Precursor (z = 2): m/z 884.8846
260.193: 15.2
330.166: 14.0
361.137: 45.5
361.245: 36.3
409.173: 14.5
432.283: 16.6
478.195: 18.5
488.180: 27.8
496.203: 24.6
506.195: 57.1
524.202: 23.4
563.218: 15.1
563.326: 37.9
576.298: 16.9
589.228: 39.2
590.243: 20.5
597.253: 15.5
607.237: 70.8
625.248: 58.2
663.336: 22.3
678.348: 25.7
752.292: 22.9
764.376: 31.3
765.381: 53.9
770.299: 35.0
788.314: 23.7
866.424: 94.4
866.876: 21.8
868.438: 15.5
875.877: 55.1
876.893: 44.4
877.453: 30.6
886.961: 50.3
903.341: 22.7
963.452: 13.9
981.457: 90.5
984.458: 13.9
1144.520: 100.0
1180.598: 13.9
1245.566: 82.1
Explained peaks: nothing assigned
Best hit: no peptide assigned
Precursor neutral mass: 1767.755 Da

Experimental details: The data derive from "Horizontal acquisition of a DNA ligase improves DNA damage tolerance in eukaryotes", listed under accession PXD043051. This one is from Adineta vaga. The sample: material: whole animal soluble protein extract. Enzymatic digestion was performed using trypsin. The spectra were recorded on timsTOF Pro.